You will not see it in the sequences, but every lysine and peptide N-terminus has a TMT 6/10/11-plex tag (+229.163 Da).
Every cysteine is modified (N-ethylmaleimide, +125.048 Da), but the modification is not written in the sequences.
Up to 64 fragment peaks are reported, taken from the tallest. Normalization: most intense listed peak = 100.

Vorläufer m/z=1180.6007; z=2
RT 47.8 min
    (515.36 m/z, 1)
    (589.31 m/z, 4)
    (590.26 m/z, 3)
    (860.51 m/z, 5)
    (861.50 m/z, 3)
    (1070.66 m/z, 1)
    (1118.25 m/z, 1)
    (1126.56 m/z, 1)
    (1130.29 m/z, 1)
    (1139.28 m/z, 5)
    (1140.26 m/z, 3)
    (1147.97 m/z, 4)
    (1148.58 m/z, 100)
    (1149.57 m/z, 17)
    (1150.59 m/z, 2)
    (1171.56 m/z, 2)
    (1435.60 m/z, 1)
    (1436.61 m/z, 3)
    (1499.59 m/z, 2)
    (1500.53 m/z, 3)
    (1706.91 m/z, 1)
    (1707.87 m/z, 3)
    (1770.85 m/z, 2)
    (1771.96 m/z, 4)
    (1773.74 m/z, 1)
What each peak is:
mz,ion
589.31,y3 +CWR
860.51,b4
1770.85,b12
861.50,b4 iso1
Proposed sequence: KGTDIM[+15.9949]YTGTLDCWR isolated at M+1 (tentative)

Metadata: Organism of origin: Mus musculus. The proteins had been digested by trypsin. Which instrument and fragmentation? LTQ Orbitrap Velos and CID. The fragment scans are low resolution (about ±0.5 m/z).